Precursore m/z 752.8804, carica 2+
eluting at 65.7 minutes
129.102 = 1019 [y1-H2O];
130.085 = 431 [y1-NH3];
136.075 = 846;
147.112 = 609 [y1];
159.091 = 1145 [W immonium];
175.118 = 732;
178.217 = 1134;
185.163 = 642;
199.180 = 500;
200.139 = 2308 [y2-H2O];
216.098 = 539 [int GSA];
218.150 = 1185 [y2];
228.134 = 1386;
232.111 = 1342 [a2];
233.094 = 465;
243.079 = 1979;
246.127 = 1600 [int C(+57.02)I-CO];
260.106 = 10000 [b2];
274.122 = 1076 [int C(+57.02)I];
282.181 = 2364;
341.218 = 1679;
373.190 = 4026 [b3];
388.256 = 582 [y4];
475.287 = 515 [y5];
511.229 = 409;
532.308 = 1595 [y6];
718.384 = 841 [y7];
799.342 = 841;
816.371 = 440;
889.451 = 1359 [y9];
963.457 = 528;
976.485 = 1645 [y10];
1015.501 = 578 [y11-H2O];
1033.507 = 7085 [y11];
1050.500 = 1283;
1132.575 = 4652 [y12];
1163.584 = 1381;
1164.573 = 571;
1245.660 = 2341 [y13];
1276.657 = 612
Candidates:
* VC(+57.02)IVGSGNWGSAVAK (high, 99%)
Mods: carbamidomethylation on C2
Formula: C65H105N19O20S
Calculated monoisotopic mass: 1503.7504 Da
Mass error: -2.8 ppm
Matched intensity: 72%
Protein: Glycerol-3-phosphate dehydrogenase 1-like protein (GPD1L, Q8N335)
Protein's organism: Homo sapiens
Neutral mass: 1503.746 Da

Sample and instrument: The sample was prepared from Homo sapiens. Digestion: trypsin. Acquisition was done on Orbitrap Fusion Lumos.